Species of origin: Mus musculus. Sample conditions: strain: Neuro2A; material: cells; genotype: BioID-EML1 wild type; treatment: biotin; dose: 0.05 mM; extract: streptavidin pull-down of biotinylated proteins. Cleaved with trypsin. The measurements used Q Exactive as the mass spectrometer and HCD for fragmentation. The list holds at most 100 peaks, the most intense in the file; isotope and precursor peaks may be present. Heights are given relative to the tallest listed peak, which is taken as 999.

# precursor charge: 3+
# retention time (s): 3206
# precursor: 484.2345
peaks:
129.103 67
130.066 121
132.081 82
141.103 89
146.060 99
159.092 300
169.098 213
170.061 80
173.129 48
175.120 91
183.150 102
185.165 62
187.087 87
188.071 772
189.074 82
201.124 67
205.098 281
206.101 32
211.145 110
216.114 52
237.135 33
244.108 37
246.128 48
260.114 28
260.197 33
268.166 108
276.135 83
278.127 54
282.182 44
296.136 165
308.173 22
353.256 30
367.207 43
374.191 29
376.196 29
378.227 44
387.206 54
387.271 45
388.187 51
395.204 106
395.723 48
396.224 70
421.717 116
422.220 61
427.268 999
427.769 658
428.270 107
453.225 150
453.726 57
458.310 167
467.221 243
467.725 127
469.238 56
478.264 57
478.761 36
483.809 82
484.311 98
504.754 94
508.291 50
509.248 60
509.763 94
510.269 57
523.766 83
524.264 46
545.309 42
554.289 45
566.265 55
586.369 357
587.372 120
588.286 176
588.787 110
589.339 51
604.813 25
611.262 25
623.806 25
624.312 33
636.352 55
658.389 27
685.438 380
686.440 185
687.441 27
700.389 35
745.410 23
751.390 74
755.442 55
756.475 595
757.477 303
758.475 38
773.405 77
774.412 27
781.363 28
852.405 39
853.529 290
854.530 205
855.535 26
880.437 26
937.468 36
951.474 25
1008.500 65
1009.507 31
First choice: ASHVIQHC[+57.0215]LEAW
Reliability: firm
Molecular formula: C64H95N19O18S | Calculated monoisotopic mass: 1449.6823 Da | Error: -0.4 ppm | Share of listed intensity explained: 20% | Bonds covered: 9 of 11 | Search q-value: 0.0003 | Measured neutral mass: 1449.682 Da | Residues whose order the peaks leave open: A1-H3
Labelled peaks:
159.092  imm(W)
187.087  y1-H2O
205.098  y1
206.101  y1 M+1
276.135  y2
278.127  b3-H2O
296.136  b3
367.207  a4
387.206  b7^2
395.204  b4
467.221  b8^2
467.725  b8^2 M+1
508.291  b5
523.766  b9^2
524.264  b9^2 M+1
588.286  b10^2
588.787  b10^2 M+1
623.806  b11^2
624.312  b11^2 M+1
636.352  b6
745.410  a7
773.405  b7
774.412  b7 M+1